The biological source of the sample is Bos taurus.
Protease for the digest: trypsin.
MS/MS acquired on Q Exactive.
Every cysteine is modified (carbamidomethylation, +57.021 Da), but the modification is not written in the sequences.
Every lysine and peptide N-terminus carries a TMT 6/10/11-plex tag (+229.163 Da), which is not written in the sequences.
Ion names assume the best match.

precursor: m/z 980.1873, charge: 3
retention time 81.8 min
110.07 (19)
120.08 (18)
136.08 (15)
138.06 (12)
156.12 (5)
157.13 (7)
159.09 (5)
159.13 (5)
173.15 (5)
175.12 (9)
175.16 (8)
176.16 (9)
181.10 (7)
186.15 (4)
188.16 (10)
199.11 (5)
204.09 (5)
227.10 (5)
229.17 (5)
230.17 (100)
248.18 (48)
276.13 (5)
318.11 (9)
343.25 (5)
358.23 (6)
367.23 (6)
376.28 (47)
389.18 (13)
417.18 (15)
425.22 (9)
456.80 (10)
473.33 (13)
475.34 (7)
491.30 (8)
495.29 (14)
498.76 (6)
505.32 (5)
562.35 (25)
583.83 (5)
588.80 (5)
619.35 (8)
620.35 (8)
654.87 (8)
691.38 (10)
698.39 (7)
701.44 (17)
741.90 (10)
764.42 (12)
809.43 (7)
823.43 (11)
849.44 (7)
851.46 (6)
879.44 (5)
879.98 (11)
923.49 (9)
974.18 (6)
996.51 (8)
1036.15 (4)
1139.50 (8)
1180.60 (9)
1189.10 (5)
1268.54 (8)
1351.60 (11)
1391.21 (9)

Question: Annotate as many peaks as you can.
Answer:
376.28 y1
562.35 y2
764.42 y4
879.44 y5
1180.60 y8
358.23 b1
583.83 b6^2
619.35 b7^2
654.87 b8^2
698.39 b9^2
741.90 b10^2
823.43 b11^2
879.98 b12^2
923.49 b13^2
1189.10 b18^2
974.18 prec-18^3
136.08 immonium Y
159.09 immonium W
230.17 cleaved tag

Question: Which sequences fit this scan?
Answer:
1. QSNSKYAASSYLSLTDSDWK (secure)

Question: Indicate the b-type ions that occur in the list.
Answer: b1, b6, b7, b8, b9, b10, b11, b12, b13 and b18.

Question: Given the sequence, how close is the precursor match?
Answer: Error +2.5 ppm vs. calculated m/z 980.1849.